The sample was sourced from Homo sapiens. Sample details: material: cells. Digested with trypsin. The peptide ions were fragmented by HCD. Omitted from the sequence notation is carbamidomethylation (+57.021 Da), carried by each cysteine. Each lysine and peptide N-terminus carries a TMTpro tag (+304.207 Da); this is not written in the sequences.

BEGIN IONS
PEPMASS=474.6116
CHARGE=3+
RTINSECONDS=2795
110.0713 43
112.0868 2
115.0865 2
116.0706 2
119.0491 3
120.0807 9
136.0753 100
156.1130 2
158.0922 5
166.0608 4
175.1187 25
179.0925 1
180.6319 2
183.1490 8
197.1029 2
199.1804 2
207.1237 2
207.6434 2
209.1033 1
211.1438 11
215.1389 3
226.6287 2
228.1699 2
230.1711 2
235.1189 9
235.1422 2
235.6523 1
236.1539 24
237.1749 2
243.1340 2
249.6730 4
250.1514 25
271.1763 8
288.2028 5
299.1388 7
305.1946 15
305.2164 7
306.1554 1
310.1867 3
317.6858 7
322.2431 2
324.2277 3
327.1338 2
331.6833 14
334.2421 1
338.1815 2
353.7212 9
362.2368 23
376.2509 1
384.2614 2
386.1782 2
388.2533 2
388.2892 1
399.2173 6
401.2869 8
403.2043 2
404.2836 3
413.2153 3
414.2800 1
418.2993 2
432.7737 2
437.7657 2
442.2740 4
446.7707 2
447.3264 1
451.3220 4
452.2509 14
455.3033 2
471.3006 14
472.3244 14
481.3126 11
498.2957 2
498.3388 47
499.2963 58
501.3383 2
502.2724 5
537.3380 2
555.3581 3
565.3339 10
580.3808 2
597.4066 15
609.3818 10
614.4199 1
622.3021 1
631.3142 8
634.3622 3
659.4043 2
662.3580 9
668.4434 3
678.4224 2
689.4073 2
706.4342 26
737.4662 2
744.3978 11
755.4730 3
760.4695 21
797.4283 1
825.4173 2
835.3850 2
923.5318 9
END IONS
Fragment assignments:
136.0753: imm Y
499.2963: b2
498.3388: y4
110.0713: imm H
175.1187: y1
250.1514: b2^2
362.2368: b1
760.4695: y6
597.4066: y5
331.6833: b3^2
471.3006: a2
211.1438: PL internal
481.3126: y4-NH3
662.3580: b3
923.5318: y7
401.2869: y3
271.1763: y2-NH3
183.1490: PL-CO internal
299.1388: YY-CO internal
305.2164: tag ion
158.0922: y1-NH3
502.2724: b6-H2O^2
288.2028: y2
249.6730: y4^2
413.2153: b4^2
634.3622: a3
324.2277: PLL internal
384.2614: y3-NH3
327.1338: YY internal
112.0868: imm R-NH3
825.4173: b4
580.3808: y5-NH3
334.2421: a1
797.4283: a4
Peptide call: GHYYVPLLR
Posterior probability: 0.99
Formula: C62[13C]7H105N15[15N]2O15; Calculated mass: 1420.8152 Da; Share of listed intensity explained: 64%; Backbone bonds with an ion: 8 of 8; Neutral mass: 1420.813 Da; Stretches of unproven order: none